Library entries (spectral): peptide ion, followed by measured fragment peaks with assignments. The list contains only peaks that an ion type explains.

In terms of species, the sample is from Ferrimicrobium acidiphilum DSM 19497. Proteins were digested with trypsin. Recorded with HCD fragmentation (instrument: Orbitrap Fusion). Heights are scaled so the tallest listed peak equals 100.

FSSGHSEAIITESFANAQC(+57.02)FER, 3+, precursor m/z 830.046
175.119	11	y1
207.113	5	a2
231.098	6	int(TE)
300.120	15	int(TES-H2O)
304.162	7	y2
318.130	6	int(TES)
451.231	12	y3
556.776	17	b11-H2O++
565.779	15	b11++
611.263	35	y4
621.291	9	b12-H2O++
630.305	7	b12++
664.813	27	b13-H2O++
673.816	9	b13++
721.316	8	y5-H2O
732.297	8	b7
739.323	44	y5
803.336	27	b8
810.360	46	y6
824.373	6	prec-NH3+++
875.410	16	b17++
875.910	20	b17++ M+1
898.405	8	b9-H2O
907.376	14	y7-NH3
916.419	88	b9
924.402	100	y7
978.415	17	y8-NH3
995.439	96	y8
1011.492	5	b10-H2O
1029.504	70	b10
1112.538	13	b11-H2O
1125.486	8	y9-NH3
1130.548	12	b11
1142.506	38	y9
1212.517	7	y10-NH3
1229.540	37	y10
1259.592	14	b12
1328.614	22	b13-H2O
1346.625	14	b13
1358.587	15	y11
1442.609	6	y12-NH3
1459.629	15	y12
Probability: 99%